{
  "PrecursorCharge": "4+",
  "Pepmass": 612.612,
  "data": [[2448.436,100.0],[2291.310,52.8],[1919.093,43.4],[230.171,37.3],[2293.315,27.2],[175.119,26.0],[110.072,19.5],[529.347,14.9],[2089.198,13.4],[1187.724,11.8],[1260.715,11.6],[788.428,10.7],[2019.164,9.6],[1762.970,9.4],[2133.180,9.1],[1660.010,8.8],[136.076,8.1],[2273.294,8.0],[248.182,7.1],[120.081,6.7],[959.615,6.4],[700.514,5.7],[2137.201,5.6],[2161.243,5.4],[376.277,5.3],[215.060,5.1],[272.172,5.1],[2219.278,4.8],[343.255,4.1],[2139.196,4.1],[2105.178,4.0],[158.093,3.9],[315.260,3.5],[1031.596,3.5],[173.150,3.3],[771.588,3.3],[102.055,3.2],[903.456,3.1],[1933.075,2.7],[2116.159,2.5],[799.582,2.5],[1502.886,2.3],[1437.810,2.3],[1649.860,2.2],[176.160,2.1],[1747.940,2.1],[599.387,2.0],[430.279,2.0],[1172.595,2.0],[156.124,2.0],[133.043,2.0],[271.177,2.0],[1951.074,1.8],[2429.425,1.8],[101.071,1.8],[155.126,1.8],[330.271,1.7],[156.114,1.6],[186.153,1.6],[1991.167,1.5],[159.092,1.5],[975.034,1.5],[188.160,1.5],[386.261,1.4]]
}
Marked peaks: 175.119 -> y1 +R | 430.279 -> y4 +AAL | 529.347 -> y5 +V | 788.428 -> y8 +SGD | 903.456 -> y9 +D | 1260.715 -> y10 +K(tmt) | 1747.940 -> y14 | 2105.178 -> y15 +K(tmt) | 343.255 -> b1 +(tmt)-I | 700.514 -> b2 +K(tmt) | 799.582 -> b3 +V | 959.615 -> b4 +C(cam) | 1187.724 -> b6 +ID | 1660.010 -> b8 +K(tmt)D | 1919.093 -> b11 +SGD | 2089.198 -> b13 +VA | 158.093 -> y1-NH3 | 271.177 -> y2-NH3 | 315.260 -> a1 | 771.588 -> a3 | 133.043 -> C(cam) immonium | 230.171 -> intact tag
Interpretation: (tmt)-IK(tmt)VC(cam)IDK(tmt)DSGDVAALR
Assignment confidence: 99%
Molecular formula: C98[13C]12H190N25[15N]3O31S
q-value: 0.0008
Order not shown by the fragments: I5-D6, S9-D11, A14-L15

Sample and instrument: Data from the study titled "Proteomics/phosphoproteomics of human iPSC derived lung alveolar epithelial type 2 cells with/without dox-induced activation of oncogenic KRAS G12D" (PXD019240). The origin of the sample is Homo sapiens. The protein sample was treated with trypsin for digestion. The instrument was Q Exactive HF-X. Charge deconvolution was applied to those fragments whose charge was readable.